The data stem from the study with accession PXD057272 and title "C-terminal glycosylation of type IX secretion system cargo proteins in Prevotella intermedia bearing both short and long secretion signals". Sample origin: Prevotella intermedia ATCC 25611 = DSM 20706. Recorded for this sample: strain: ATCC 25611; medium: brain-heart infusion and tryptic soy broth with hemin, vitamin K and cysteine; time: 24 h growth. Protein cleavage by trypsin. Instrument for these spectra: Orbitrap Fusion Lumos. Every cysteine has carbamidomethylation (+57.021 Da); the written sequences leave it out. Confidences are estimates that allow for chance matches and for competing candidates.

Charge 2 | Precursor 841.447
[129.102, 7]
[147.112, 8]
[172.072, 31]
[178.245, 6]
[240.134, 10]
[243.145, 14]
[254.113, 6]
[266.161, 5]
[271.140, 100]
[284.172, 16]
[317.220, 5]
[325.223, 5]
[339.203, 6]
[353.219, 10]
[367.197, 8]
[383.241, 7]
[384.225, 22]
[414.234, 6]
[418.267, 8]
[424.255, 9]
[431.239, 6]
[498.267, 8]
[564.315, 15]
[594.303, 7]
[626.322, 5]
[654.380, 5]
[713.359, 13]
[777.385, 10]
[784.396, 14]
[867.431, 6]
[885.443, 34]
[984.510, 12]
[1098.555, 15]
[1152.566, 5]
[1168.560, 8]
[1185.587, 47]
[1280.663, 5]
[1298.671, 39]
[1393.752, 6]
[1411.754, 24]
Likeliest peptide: NGVILSNVTASQDVHK
Posterior probability: 0.99
Mods: none
Calculated monoisotopic mass: 1680.8795 Da
Share of listed intensity explained: 81%
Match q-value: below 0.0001
Source protein: tRNA N6-adenosine threonylcarbamoyltransferase (tsaD, A0A1P8JN49)
Protein positions: 26-41
Species: Prevotella intermedia
Measured neutral mass: 1680.879 Da
Peak identities:
[129.102, 7] (y1-H2O)
[147.112, 8] (y1)
[172.072, 31] (b2)
[178.245, 6] (?)
[240.134, 10] (?)
[243.145, 14] (a3)
[254.113, 6] (b3-NH3)
[266.161, 5] (y2-H2O)
[271.140, 100] (b3)
[284.172, 16] (y2)
[317.220, 5] (?)
[325.223, 5] (?)
[339.203, 6] (?)
[353.219, 10] (?)
[367.197, 8] (b4-NH3)
[383.241, 7] (y3)
[384.225, 22] (b4)
[414.234, 6] (int LSNV)
[418.267, 8] (?)
[424.255, 9] (?)
[431.239, 6] (?)
[498.267, 8] (y4)
[564.315, 15] (?)
[594.303, 7] (?)
[626.322, 5] (y5)
[654.380, 5] (?)
[713.359, 13] (y6)
[777.385, 10] (?)
[784.396, 14] (y7)
[867.431, 6] (y8-H2O)
[885.443, 34] (y8)
[984.510, 12] (y9)
[1098.555, 15] (y10)
[1152.566, 5] (?)
[1168.560, 8] (y11-NH3)
[1185.587, 47] (y11)
[1280.663, 5] (y12-H2O)
[1298.671, 39] (y12)
[1393.752, 6] (y13-H2O)
[1411.754, 24] (y13)